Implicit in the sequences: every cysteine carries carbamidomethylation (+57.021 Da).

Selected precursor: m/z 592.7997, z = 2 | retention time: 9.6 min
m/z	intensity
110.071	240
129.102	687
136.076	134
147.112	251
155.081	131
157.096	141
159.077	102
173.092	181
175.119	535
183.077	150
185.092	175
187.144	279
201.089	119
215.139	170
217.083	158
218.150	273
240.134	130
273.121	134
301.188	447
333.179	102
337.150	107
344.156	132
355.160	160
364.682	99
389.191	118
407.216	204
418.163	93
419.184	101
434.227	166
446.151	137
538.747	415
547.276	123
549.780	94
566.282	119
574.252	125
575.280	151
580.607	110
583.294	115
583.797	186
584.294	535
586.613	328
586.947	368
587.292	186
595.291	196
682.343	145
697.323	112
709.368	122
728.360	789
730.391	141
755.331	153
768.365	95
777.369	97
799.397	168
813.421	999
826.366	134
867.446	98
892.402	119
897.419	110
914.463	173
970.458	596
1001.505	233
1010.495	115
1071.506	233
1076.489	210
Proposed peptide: ITGNAPDSGAPGK
Estimated probability: 99%
Chemical formula: C49H81N15O19
Calculated mass: 1183.5833 Da
Precursor mass error: +1.3 ppm
Intensity explained: 34%
Protein's organism: Mus musculus
Cleavage: one end was not made by the enzyme
Order taken from the database: G3-N4, P6-A10, P11-G12
Labelled peaks: [(129.102, "y1-H2O"), (147.112, "y1"), (187.144, "a2"), (215.139, "b2"), (273.121, "internal TGN"), (301.188, "y3"), (344.156, "internal TGNA"), (364.682, "y8^2"), (583.797, "parent-H2O^2"), (584.294, "parent-NH3^2"), (728.360, "y8"), (799.397, "y9"), (970.458, "y11"), (1071.506, "y12")]

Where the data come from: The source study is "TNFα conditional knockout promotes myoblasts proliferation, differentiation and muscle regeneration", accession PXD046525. In terms of species, the sample is from Mus musculus. The sample: material: primary myoblasts; genotype: floxed control (Tnf flox); time: 2 days differentiation; extract: cytoplasmic protein fraction. The proteins underwent trypsin digestion. MS/MS on Orbitrap Exploris 480, fragmentation by HCD.